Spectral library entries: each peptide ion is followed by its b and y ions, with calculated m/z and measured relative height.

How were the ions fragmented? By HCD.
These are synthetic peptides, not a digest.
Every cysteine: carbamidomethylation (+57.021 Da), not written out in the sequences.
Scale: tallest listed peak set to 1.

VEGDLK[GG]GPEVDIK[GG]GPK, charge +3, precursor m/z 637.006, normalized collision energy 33
147.113; I=0.040 y1
229.118; I=0.350 b2
244.166; I=0.060 y2
286.140; I=0.060 b3
301.187; I=0.250 y3
401.167; I=0.060 b4
500.277; I=0.010 y8++
514.251; I=0.020 b5
543.325; I=0.260 y4
548.803; I=0.080 y9++
577.314; I=0.040 y10++
656.409; I=0.210 y5
698.383; I=0.270 y11++
754.925; I=0.080 y12++
756.389; I=0.040 b6
771.436; I=0.400 y6
812.439; I=0.050 y13++
813.410; I=0.030 b7
840.949; I=0.120 y14++
870.504; I=0.260 y7
905.471; I=0.080 y15++
910.463; I=0.060 b8
999.547; I=0.090 y8
1096.600; I=0.410 y9
1153.621; I=1.000 y10
1395.759; I=0.040 y11

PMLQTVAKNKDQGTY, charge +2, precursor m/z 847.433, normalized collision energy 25
229.101; I=0.278 b2
283.129; I=0.069 y2
342.185; I=0.236 b3
468.209; I=0.222 y4
470.243; I=0.319 b4
571.291; I=0.167 b5
583.236; I=0.097 y5
670.359; I=0.222 b6
677.861; I=0.486 b12++
706.372; I=0.222 b13++
711.331; I=0.097 y6
733.386; I=0.569 y13++
741.396; I=0.181 b7
756.896; I=1.000 b14++
798.906; I=0.125 y14++
825.374; I=0.292 y7
869.491; I=0.097 b8
953.469; I=0.222 y8
1024.506; I=0.542 y9
1111.629; I=0.069 b10
1123.574; I=0.194 y10
1224.622; I=0.264 y11
1226.656; I=0.292 b11
1352.680; I=0.111 y12
1465.765; I=0.083 y13

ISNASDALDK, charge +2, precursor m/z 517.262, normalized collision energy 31
147.113; I=0.170 y1
201.123; I=0.370 b2
262.140; I=0.100 y2
315.166; I=0.040 b3
375.224; I=0.070 y3
386.203; I=0.060 b4
417.204; I=0.030 y8++
446.261; I=0.120 y4
460.720; I=0.030 y9++
561.288; I=0.110 y5
648.320; I=0.400 y6
719.357; I=0.430 y7
833.400; I=0.760 y8
920.432; I=1.000 y9